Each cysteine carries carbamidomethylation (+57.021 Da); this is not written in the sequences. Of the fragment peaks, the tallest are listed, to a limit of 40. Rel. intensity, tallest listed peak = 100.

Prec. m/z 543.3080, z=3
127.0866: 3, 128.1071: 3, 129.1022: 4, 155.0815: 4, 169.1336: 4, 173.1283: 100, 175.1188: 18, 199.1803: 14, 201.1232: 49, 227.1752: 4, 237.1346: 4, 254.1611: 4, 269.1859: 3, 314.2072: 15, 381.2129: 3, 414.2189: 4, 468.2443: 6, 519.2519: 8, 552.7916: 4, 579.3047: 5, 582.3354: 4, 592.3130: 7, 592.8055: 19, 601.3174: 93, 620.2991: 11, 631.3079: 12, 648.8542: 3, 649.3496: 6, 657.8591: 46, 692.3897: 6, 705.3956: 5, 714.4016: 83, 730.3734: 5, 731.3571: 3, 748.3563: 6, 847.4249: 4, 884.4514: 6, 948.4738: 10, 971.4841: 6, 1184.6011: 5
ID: SLLLPRTVQTGGTER, probability 0.99
Modified residues: none; Calculated mass: 1626.9053 Da; Explained intensity: 86%; Observed mass: 1626.902 Da
What each peak is: 173.1283: a2, 601.3174: y11++, 714.4016: y13++, 201.1232: b2, 657.8591: y12++, 592.8055: y11-NH3++, 175.1188: y1, 314.2072: b3, 199.1803: int(LL-CO), 620.2991: y6, 948.4738: y9, 519.2519: y5, 592.3130: y11-H2O++, 748.3563: y7, 649.3496: y12-NH3++, 705.3956: y13-H2O++, 1184.6011: y11-NH3, 254.1611: int(PR), 847.4249: y8, 582.3354: int(PRTVQ), 227.1752: int(LL), 552.7916: y10++, 648.8542: y12-H2O++

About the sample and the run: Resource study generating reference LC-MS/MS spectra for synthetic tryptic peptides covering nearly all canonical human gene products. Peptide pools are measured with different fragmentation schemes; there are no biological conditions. Recorded for this sample: run type: standard. MS2 fragmentation method: HCD. Sample: chemically synthesised peptides.